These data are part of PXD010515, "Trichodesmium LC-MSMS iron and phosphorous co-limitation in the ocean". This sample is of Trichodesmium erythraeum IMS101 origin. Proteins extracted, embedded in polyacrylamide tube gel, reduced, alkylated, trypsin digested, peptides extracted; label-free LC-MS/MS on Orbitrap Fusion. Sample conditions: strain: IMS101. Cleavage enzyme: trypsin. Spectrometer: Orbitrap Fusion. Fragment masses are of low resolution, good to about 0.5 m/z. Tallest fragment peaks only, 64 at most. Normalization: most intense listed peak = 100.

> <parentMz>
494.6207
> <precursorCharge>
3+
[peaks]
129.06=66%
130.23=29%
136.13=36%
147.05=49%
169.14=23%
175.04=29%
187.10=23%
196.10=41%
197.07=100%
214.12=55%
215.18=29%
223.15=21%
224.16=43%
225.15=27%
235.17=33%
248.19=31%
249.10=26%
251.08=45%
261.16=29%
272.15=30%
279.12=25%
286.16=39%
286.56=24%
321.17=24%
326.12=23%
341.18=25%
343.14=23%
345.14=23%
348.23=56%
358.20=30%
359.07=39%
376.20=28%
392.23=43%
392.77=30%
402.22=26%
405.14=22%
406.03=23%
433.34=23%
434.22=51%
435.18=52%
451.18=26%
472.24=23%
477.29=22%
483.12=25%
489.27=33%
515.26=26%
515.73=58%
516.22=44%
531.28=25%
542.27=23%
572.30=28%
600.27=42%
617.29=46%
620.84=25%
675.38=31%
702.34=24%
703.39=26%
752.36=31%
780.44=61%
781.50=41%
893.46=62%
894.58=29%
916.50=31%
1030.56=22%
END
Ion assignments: 147.05 (y1), 248.19 (y2), 376.20 (y3), 489.27 (y4), 617.29 (y5), 780.44 (y6), 893.46 (y7), 1030.56 (y8), 515.73 (y8 2+), 620.84 (y10 2+), 702.34 (b6), 433.34 (b7 2+), 129.06 (y1-H2O), 358.20 (y3-H2O), 472.24 (y4-NH3), 321.17 (b3-H2O), 434.22 (b4-H2O), 435.18 (b4-NH3), 214.12 (a2), 343.14 (b6-NH3 2+ or b6-H2O 2+), 572.30 (y9 2+ or b5-NH3), 136.13 (imm. Y), 894.58 (y7 isotope)
Suggested sequence: QLPIHLYQLQTK
Reliability: almost certain, 99%
Mods: none; Chemical formula: C69H112N18O18; Precursor mass error: +0.0 ppm; Explained intensity: 40%; From protein: Proline--tRNA ligase (proS, Q116D3); Residues: 130-141; Organism: Trichodesmium erythraeum; Observed mass: 1480.840 Da; Residues whose order the peaks leave open: Q1-L2, P3-I4